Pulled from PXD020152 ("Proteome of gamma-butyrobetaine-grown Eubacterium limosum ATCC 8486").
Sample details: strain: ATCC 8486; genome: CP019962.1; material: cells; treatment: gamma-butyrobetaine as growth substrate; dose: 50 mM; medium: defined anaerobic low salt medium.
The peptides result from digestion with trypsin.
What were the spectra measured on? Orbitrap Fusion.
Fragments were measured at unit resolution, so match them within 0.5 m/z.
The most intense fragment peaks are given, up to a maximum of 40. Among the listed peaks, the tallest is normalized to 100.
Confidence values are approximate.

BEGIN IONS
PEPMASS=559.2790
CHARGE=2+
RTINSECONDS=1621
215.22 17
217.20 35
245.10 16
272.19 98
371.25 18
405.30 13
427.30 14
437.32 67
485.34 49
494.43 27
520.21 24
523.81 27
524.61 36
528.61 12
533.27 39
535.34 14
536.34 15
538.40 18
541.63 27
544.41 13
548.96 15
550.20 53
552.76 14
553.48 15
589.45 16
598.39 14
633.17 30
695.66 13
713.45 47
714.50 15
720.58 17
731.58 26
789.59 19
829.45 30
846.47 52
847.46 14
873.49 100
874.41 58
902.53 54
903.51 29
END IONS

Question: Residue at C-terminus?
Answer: Arginine [R].

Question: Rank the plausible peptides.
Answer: MLC(+57.02)DINVPR (very high)

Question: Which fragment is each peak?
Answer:
a2	217.20
b2	245.10
y2	272.19
y3	371.25
b3	405.30
y7 2+	437.32
y4	485.34
b4	520.21
precursor-H2O 2+	550.20
y5	598.39
b5	633.17
y6	713.45
y6 iso1	714.50
b7-NH3	829.45
b7	846.47
b7 iso1	847.46
y7	873.49
y7 iso1	874.41